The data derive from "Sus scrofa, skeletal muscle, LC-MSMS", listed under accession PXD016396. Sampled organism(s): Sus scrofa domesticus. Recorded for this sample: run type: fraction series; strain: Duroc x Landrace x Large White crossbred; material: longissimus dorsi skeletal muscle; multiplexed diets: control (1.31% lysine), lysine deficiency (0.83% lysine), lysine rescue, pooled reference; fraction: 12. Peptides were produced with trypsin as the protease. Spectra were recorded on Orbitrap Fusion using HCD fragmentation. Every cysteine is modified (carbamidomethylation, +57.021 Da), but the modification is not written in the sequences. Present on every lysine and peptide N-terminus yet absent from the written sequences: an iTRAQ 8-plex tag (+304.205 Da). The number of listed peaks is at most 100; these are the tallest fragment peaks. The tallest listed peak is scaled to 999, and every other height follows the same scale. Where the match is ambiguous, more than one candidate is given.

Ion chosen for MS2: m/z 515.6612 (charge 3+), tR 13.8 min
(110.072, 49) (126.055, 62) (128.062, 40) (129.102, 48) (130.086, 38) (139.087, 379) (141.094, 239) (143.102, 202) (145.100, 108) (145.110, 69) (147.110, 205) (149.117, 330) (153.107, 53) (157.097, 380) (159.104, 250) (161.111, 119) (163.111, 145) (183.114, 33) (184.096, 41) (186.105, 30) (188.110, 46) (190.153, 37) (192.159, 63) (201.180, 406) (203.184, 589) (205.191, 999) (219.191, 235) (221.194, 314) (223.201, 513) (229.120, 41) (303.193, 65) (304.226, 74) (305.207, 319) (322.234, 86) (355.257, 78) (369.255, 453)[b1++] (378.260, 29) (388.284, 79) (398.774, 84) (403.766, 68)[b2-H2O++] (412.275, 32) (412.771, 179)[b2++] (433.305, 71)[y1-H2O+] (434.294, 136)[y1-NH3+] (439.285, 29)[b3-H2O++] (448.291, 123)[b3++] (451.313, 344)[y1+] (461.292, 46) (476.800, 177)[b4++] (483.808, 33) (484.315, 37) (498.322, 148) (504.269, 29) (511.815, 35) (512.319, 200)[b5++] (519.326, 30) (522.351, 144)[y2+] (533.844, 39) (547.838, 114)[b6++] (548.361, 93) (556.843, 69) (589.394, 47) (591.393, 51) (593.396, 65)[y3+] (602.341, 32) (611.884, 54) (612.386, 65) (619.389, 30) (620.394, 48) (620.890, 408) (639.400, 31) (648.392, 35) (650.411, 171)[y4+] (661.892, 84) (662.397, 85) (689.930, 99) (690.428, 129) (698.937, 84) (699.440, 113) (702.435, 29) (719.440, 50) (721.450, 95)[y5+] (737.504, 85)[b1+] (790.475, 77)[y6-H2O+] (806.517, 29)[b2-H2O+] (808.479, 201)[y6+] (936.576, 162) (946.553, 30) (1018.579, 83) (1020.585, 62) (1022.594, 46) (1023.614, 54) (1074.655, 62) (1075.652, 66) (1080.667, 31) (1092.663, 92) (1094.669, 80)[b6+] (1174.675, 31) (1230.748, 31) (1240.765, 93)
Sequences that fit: {"KSAGAAK": 0.90}
Theoretical neutral mass: 1543.9814 Da
Precursor mass error: -12.7 ppm
Matched intensity: 22%
Residues the ladder does not order: none